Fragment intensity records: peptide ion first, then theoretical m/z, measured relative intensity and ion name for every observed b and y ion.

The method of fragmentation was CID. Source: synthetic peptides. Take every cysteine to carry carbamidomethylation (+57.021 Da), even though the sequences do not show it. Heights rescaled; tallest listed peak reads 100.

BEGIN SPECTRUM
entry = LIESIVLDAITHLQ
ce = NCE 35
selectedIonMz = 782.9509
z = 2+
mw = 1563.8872
mz           Intensity    Annotation
======================================
709.916      100          b13++
653.374      94           b12++
1305.741     66           b12
910.499      57           y8
797.415      53           y7
1009.568     47           y9
1418.825     47           b13
1168.682     41           b11
611.351      40           y5
655.403      40           b6
669.867      34           y12++
498.267      29           y4
682.388      28           y6
397.219      26           y3
768.487      25           b7
954.551      25           b9
726.409      24           y13++
556.334      19           b5
1067.635     18           b10
356.218      15           b3
1209.684     13           y11
260.160      9            y2
883.513      9            b8
399.211      6            y7++
605.346      4            y11++
443.250      3            b4
505.287      3            y9++
END SPECTRUM

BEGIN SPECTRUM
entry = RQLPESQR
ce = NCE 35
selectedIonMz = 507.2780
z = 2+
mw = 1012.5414
mz           Intensity    Annotation
======================================
624.346      100          b5
390.210      97           y3
839.437      50           b7
857.448      48           y7
398.251      43           b3
495.304      43           b4
616.305      33           y5
175.119      27           y1
729.389      26           y6
711.378      21           b6
429.227      15           y7++
285.167      8            b2
303.178      7            y2
356.193      7            b6++
420.222      6            b7++
519.252      6            y4
308.656      4            y5++
312.677      3            b5++
365.198      2            y6++
END SPECTRUM

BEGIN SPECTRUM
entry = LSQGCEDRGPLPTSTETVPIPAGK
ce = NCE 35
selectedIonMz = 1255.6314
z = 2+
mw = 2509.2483
mz           Intensity    Annotation
======================================
1928.902     100          b18
1213.563     74           b11
582.361      60           y6
1720.959     38           y17
1118.549     34           b21++
1297.700     33           y13
372.224      30           y4
946.405      23           b8
1100.479     18           b10
1728.786     18           b16
790.304      12           b7
1564.858     12           y16
1091.544     11           y21++
1199.089     11           y23++
860.983      10           y17++
1003.426     10           b9
1200.647     9            y12
782.477      8            y8
1099.599     8            y11
1411.663     8            b13
1498.695     8            b14
1829.833     8            b17
1013.481     7            b19++
1070.023     7            b20++
1507.837     7            y15
681.429      6            y7
864.896      6            b16++
918.497      6            y18++
964.955      6            b18++
1012.567     6            y10
1154.068     6            b22++
1835.986     6            y18
1155.573     5            y22++
1599.743     5            b15
675.277      4            b6
782.933      4            y16++
911.520      4            y9
983.018      4            y19++
1063.033     4            y20++
1410.784     4            y14
754.422      3            y15++
1182.579     3            b23++
485.308      2            y5
600.827      2            y12++
749.851      2            b14++
800.375      2            b15++
1310.616     2            b12
706.335      1            b13++
915.420      1            b17++
END SPECTRUM

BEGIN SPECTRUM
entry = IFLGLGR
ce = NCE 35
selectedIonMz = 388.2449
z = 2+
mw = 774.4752
mz           Intensity    Annotation
======================================
515.330      100          y5
261.160      47           b2
402.246      27           y4
374.244      13           b3
662.398      7            y6
232.140      3            y2
345.224      3            y3
431.265      2            b4
544.349      2            b5
331.703      1            y6++
END SPECTRUM

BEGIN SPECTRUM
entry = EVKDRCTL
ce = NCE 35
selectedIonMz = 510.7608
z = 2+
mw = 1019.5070
mz           Intensity    Annotation
======================================
446.239      100          y7++
396.705      80           y6++
664.308      37           y5
445.213      30           b7++
549.281      30           y4
792.403      21           y6
472.240      10           b4
393.180      5            y3
229.118      3            b2
233.150      2            y2
357.213      2            b3
628.341      2            b5
788.372      2            b6
END SPECTRUM

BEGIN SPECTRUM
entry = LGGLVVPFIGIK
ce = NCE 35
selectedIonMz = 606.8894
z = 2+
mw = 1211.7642
mz           Intensity    Annotation
======================================
773.492      100          y7
674.424      67           y6
872.560      66           y8
440.287      38           b5
539.355      35           b6
341.218      17           b4
228.134      11           b3
896.560      5            b9
1066.666     5            b11
521.837      4            y10++
550.347      4            y11++
317.218      3            y3
1042.666     3            y10
1099.687     3            y11
493.326      2            y9++
577.371      2            y5
783.476      2            b8
985.644      2            y9
430.302      1            y4
END SPECTRUM

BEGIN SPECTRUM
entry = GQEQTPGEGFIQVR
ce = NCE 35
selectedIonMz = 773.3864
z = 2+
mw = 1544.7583
mz           Intensity    Annotation
======================================
1002.537     100          y9
544.236      21           b5
1103.584     19           y10
719.420      14           y6
402.246      8            y3
1144.527     7            b11
515.330      6            y4
827.353      5            b8
1371.654     5            b13
662.398      4            y5
680.846      4            y12++
905.484      4            y8
1231.643     4            y11
501.772      3            y9++
1031.443     3            b10
1272.585     3            b12
274.187      2            y2
315.130      2            b3
443.188      2            b4
616.325      2            y11++
641.289      2            b6
848.462      2            y7
1360.686     2            y12
552.296      1            y10++
END SPECTRUM

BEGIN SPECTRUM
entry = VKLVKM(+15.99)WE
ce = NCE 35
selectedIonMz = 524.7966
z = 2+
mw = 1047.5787
mz           Intensity    Annotation
======================================
821.423      100          y6
475.262      37           y7++
708.339      30           y5
609.270      26           y4
228.171      22           b2
451.270      21           b7++
481.175      15           y3
341.255      14           b3
440.323      14           b4
334.140      8            y2
568.418      6            b5
901.533      5            b7
715.453      4            b6
411.215      2            y6++
END SPECTRUM